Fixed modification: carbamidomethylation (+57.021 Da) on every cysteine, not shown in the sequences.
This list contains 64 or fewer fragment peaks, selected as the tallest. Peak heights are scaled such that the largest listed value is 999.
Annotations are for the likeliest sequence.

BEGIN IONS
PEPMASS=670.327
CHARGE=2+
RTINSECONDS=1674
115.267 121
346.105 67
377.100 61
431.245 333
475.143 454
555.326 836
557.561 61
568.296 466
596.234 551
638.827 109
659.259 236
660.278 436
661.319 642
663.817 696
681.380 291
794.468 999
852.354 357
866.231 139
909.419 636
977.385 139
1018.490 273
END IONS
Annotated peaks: b3 = 346.105; y3 = 431.245; b4 = 475.143; y4 = 568.296; b6 = 659.259; precursor-H2O++ = 661.319; y5 = 681.380; y6 = 794.468; b8 = 909.419
Ranking:
* [-17.0265]-QSM[+15.9949]EALIHHFK	confident

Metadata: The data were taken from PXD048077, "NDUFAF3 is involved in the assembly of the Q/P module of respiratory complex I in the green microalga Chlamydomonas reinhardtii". Derived from Chlamydomonas reinhardtii. The study asks how mitochondrial complex I, including the ferredoxin bridge and carbonic anhydrase domain, is assembled in Chlamydomonas reinhardtii, focusing on the assembly factor NDUFAF3. Mitochondria from a strain with C-terminally 3xFLAG-tagged NDUFAF3 were used for anti-FLAG immunoprecipitations, compared with wild-type mitochondria. Protein G immunoprecipitations with or without TYKY antibodies were also run, and interacting proteins were identified by mass spectrometry. Recorded for this sample: material: purified mitochondria; extract: immunoprecipitation eluate. The digestion used trypsin. Instrument = Q Exactive.